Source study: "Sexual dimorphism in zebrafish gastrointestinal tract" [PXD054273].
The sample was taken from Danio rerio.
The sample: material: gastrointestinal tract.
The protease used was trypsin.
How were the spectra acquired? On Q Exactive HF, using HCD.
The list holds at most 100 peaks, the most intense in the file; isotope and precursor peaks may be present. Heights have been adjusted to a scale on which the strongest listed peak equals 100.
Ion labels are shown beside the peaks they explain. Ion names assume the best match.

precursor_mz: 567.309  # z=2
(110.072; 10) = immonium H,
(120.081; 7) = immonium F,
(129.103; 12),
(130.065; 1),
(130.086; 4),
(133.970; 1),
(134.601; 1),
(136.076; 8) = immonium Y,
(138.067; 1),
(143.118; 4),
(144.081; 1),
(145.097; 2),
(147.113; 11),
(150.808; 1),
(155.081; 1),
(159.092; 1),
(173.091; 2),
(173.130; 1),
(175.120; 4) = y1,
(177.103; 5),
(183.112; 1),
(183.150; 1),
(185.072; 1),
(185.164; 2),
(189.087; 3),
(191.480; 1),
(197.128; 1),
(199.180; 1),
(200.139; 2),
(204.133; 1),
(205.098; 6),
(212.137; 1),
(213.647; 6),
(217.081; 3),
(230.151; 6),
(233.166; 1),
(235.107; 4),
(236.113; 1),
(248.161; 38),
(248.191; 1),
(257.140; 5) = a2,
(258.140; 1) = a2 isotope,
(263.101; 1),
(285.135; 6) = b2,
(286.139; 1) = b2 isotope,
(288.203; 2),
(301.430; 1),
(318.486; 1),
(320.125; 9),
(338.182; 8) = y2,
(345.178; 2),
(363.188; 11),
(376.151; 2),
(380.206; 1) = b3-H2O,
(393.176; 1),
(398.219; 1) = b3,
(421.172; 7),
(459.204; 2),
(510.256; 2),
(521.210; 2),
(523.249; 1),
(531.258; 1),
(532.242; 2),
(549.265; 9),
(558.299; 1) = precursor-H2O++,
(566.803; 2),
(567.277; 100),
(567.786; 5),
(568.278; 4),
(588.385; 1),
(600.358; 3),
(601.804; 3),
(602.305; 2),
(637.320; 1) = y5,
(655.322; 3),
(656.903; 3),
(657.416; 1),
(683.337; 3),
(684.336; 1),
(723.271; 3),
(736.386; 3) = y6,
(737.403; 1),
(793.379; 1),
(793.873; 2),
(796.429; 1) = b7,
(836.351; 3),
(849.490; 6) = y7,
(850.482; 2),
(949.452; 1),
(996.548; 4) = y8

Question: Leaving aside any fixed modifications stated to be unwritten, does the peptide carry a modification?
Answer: No modification to report.

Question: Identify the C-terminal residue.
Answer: Arginine, written R.

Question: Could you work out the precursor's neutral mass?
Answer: The m/z less the proton mass (1.00728), all multiplied by 2, is 1132.603 Da.

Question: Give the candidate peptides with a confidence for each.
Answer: HFIVIADYR (prob. 0.99)

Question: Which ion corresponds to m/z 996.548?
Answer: The peak at m/z 996.548 is y8: the last 8 residues (FIVIADYR), charge 1+.

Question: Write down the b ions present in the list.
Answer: b2, b3 and b7.

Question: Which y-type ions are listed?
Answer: y1, y2, y5, y6, y7 and y8.